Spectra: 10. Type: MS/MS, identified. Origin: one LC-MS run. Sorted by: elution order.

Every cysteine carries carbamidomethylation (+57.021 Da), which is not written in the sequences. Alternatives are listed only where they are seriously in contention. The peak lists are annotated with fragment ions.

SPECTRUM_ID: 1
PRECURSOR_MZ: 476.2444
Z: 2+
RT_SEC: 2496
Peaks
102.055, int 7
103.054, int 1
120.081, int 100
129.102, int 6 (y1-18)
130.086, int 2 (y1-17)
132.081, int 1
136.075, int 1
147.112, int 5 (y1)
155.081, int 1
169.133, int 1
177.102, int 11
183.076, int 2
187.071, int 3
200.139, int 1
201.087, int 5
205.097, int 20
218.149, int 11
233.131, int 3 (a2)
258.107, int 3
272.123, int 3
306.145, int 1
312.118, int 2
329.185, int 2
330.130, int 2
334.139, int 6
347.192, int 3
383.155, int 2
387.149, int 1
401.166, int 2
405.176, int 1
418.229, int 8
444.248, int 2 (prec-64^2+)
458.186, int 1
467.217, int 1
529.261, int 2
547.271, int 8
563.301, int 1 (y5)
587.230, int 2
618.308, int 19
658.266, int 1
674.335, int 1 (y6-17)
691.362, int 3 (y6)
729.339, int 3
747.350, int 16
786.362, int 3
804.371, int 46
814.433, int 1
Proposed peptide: M(ox)LQDLSTK
How sure: 90%
Mods: oxidation on M1
Chemical formula: C39H70N10O15S
Bond coverage: 3 of 7
Residues the ladder does not order: M1-L2, D4-T7

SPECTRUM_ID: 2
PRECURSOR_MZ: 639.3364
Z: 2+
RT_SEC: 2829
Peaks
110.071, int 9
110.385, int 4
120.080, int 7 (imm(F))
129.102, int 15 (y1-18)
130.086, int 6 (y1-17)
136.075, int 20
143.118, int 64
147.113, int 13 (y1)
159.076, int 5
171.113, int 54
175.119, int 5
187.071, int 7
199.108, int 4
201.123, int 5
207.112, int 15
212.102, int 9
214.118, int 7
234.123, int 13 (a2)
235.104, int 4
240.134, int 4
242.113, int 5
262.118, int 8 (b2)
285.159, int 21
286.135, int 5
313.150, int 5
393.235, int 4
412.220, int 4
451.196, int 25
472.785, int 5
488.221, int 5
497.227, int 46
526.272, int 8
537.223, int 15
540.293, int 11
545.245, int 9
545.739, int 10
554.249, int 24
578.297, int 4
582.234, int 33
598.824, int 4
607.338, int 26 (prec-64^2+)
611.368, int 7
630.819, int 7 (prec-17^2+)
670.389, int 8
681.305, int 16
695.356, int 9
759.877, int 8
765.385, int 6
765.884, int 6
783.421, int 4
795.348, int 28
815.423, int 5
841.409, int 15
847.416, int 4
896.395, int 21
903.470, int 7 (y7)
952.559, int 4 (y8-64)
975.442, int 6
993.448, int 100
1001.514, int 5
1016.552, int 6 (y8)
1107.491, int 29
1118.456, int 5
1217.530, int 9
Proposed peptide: NFINRPM(ox)LEK
How sure: 90%
Mods: oxidation on M7
Chemical formula: C56H92N16O16S
Bond coverage: 3 of 9
Protein match: Aminomethyltransferase (gcvT, A0A6N2WRB9)
Protein's organism: Bacteroides intestinalis
Residues the ladder does not order: N1-F2, N4-E9
Further peaks fit a co-eluting peptide: AVNPTNVMGCSK (2+, m/z 639.30): 171.11 b2 | 451.20 y4 | 582.23 y5 | 681.31 y6 | 795.35 y7 | 896.40 y8 | 993.45 y9 | 1107.49 y10

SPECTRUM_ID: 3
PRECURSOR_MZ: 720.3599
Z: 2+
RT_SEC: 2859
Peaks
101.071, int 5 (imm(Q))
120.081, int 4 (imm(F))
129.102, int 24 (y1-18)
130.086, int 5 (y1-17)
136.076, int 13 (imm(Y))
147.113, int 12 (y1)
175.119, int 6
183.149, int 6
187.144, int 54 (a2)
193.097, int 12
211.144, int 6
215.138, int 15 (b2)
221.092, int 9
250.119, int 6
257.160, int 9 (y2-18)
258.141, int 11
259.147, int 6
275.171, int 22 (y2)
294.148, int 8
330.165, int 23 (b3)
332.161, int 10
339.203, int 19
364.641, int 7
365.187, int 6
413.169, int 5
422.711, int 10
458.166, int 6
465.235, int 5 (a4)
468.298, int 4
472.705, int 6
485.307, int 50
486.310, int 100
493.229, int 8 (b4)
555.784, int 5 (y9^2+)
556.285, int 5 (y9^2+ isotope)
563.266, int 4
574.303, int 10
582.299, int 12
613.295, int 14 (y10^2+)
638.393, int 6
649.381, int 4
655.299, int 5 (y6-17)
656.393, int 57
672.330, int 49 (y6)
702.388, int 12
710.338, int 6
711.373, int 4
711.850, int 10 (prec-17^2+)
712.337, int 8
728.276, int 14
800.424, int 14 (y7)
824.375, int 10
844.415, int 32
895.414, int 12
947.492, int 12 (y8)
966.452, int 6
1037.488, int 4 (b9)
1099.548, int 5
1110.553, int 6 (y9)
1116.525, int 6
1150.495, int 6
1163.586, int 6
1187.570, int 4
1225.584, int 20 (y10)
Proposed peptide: TIDYFKPGDQQK
How sure: 99%
Mods: none
Chemical formula: C65H98N16O21
Bond coverage: 8 of 11
Residues the ladder does not order: T1-I2, P7-D9
Further peaks fit a co-eluting peptide: M(ox)NSHQNPFAGNTPQDVTER (3+, m/z 720.32): 175.12 y1 | 728.28 b6 | 844.42 y7 | 1116.53 y10 | 1187.57 y11

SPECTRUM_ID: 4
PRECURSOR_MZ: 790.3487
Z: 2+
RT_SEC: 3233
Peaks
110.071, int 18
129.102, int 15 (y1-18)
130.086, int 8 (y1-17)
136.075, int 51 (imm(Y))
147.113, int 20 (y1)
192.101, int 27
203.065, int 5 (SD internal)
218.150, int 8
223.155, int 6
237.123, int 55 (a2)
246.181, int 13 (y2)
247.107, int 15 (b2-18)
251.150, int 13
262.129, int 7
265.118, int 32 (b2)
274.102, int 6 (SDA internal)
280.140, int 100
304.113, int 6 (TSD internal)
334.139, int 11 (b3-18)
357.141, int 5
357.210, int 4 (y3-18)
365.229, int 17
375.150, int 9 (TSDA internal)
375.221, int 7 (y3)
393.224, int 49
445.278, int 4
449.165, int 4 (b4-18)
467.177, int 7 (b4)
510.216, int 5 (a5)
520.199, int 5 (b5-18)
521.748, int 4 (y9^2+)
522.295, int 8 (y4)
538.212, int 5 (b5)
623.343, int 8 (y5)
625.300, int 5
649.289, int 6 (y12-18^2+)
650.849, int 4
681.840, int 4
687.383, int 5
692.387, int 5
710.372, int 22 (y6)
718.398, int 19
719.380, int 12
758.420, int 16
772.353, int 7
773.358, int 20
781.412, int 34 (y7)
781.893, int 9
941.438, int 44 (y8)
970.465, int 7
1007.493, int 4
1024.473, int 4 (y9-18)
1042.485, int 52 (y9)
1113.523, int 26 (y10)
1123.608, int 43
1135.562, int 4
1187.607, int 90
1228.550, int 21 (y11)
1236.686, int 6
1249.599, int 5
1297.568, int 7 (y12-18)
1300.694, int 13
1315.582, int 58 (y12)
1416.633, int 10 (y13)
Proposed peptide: YTSDATCASTFEVK
How sure: 99%
Mods: only the fixed ones
Chemical formula: C67H102N16O26S
Bond coverage: 13 of 13
Residues the ladder does not order: none
Further peaks fit a co-eluting peptide: AAHLPEQM(ox)IQNIAK (2+, m/z 790.42): 218.15 y2 | 280.14 b3 | 393.22 b4 | 445.28 y4 | 1007.49 b9 | 1135.56 b10 | 1187.61 y10 | 1249.60 b11 | 1300.69 y11

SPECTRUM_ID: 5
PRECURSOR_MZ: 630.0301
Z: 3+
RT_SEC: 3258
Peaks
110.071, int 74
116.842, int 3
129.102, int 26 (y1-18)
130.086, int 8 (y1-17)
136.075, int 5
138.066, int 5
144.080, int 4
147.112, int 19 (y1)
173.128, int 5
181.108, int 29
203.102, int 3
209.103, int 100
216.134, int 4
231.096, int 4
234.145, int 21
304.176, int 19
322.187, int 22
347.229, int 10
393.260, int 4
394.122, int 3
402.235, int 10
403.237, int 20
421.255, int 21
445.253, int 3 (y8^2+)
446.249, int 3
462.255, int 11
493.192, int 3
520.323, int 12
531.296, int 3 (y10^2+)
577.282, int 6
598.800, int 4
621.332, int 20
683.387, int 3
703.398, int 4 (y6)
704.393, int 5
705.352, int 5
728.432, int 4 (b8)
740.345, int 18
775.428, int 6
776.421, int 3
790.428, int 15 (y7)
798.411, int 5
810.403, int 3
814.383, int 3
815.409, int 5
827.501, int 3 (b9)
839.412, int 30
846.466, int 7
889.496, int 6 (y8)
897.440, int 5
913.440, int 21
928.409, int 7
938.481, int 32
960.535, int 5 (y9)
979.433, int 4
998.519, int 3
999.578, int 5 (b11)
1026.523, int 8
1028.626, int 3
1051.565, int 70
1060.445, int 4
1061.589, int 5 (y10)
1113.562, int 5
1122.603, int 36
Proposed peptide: KLGSVVGSVTAVSGEKLEK
How sure: 90%
Mods: none
Chemical formula: C82H146N22O28
Bond coverage: 7 of 18
Residues the ladder does not order: K1-S8, G14-E18
Further peaks fit a co-eluting peptide: HALVVYDDLSK (2+, m/z 630.33): 209.10 b2 | 234.15 y2 | 322.19 b3 | 347.23 y3 | 421.26 b4 | 462.26 y4 | 520.32 b5 | 577.28 y5 | 683.39 b6 | 740.35 y6 | 798.41 b7 | 839.41 y7 | 913.44 b8 | 938.48 y8 | 1026.52 b9 | 1051.57 y9 | 1113.56 b10 | 1122.60 y10

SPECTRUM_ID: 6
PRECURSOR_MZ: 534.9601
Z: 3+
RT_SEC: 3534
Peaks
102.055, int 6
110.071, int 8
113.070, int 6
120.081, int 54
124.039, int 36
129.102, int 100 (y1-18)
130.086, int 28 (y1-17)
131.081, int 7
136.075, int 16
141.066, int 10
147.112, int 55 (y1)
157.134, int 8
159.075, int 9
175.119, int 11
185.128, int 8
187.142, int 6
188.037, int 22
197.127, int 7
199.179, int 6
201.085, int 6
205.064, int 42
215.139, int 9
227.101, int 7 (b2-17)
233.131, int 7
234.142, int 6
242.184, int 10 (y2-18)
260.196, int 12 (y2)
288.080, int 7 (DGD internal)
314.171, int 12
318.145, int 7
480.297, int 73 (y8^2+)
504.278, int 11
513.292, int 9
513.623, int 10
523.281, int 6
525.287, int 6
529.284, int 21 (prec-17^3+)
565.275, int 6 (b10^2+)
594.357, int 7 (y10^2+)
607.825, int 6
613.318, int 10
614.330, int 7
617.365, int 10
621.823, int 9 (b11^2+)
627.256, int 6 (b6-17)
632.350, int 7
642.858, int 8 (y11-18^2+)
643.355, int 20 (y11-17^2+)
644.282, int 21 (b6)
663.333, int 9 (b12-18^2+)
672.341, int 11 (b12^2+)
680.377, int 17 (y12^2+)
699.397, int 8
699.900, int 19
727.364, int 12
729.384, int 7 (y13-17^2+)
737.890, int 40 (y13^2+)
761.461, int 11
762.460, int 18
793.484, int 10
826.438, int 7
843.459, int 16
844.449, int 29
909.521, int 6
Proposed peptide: KDGDIDTRDILTIK
How sure: 99%
Mods: none
Chemical formula: C68H119N19O25
Bond coverage: 8 of 13
Residues the ladder does not order: G3-D4, I5-D6, T7-I10

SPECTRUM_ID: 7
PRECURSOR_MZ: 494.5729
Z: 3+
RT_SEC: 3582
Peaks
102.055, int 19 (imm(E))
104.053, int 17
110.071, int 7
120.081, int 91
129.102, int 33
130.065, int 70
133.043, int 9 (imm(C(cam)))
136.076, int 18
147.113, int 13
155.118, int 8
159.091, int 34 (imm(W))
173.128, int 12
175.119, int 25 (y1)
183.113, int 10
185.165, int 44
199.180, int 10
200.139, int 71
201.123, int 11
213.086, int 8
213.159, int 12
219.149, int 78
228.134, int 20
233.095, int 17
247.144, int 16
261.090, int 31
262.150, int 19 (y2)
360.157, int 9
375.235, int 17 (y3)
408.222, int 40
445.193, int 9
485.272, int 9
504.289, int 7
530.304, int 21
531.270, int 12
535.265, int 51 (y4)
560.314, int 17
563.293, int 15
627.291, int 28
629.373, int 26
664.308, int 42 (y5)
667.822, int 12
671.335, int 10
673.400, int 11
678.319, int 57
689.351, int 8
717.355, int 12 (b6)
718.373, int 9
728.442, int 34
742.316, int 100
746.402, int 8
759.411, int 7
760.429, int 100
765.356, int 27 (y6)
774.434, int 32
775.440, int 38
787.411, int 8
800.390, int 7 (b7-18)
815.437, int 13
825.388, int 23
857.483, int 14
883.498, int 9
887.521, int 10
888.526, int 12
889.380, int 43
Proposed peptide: KDLSSWTECLSR
How sure: 99%
Mods: only the fixed ones
Chemical formula: C62H100N18O22S
Bond coverage: 6 of 11
Residues the ladder does not order: K1-W6

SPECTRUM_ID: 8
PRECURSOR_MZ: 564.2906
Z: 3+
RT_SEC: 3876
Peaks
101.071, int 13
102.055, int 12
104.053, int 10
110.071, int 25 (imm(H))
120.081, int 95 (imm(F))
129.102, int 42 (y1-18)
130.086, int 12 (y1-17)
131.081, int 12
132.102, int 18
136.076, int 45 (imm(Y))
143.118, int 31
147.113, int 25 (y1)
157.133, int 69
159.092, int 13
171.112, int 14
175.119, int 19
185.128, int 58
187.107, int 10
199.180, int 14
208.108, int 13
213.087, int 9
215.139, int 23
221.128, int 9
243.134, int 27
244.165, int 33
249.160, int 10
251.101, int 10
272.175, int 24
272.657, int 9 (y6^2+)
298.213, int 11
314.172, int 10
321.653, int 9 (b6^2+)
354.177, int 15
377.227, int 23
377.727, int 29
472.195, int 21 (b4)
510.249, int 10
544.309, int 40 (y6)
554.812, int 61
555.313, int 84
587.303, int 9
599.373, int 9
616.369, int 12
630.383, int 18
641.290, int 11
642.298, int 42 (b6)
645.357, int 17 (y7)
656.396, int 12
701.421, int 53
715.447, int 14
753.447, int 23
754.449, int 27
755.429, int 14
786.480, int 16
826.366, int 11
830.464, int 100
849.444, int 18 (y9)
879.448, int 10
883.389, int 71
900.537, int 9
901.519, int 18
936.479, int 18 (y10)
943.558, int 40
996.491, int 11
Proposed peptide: HGYNIGLSGFTPAGTAK
How sure: 90%
Mods: none
Chemical formula: C76H115N21O23
Bond coverage: 7 of 16
Residues the ladder does not order: H1-N4, I5-G6, G9-F10, P12-A16
Further peaks fit a co-eluting peptide: VAHAMMGQGII (2+, m/z 564.29): 132.10 y1 | 171.11 b2 | 510.25 b5 | 641.29 b6 | 826.37 b8 | 883.39 b9

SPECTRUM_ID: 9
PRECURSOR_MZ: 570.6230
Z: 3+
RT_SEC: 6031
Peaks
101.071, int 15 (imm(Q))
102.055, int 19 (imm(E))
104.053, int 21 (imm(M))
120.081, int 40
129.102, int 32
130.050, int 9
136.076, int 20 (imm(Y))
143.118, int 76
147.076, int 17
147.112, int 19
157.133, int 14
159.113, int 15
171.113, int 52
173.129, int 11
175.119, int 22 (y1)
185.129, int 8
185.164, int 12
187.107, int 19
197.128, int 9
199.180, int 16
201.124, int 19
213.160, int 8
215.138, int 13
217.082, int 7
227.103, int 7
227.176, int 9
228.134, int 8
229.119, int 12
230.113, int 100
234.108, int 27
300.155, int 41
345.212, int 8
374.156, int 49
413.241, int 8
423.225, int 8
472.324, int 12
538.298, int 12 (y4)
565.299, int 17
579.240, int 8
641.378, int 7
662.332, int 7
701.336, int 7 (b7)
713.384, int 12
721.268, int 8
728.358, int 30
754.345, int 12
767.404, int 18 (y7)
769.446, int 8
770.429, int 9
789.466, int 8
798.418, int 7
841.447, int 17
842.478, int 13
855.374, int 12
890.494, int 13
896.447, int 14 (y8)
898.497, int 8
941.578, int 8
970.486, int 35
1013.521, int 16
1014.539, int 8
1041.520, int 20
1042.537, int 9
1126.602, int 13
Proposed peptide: MADIAAQLEGTAYVTR
How sure: 90%
Mods: none
Chemical formula: C73H120N20O25S
Bond coverage: 5 of 15
Residues the ladder does not order: M1-Q7, G10-A12, Y13-T15

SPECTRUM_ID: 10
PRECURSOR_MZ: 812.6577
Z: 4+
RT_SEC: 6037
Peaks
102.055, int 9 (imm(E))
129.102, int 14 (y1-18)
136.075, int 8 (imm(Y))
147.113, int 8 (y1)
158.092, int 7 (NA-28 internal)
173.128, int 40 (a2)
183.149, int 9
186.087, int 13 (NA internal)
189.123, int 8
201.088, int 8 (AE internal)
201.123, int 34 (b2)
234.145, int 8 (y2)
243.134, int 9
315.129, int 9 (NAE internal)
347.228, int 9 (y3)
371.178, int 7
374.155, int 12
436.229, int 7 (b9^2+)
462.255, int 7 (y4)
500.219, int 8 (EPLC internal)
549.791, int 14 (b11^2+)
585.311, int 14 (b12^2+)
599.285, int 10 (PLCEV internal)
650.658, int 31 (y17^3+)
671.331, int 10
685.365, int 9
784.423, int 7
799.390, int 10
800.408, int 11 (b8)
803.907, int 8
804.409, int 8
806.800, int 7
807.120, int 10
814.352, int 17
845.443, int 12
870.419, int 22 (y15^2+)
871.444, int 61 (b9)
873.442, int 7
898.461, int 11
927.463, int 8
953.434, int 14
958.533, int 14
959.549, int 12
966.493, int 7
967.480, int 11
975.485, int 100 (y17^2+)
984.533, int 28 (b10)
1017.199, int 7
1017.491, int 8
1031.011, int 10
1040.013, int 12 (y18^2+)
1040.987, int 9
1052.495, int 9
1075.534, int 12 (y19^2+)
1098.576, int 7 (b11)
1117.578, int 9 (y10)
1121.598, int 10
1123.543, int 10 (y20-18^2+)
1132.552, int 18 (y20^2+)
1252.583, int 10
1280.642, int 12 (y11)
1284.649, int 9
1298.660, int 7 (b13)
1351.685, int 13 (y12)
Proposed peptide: SLVGKAEDAINAEPLCEVAYNNKEGIDLSK
How sure: 99%
Mods: only the fixed ones
Chemical formula: C139H227N37O50S
Bond coverage: 15 of 29
Residues the ladder does not order: S1-L2, V3-D8, P14-L15, C16-V18, N21-I26

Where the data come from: Protein digestion was performed with trypsin. Spectra were recorded on Orbitrap Exploris 480 using HCD fragmentation.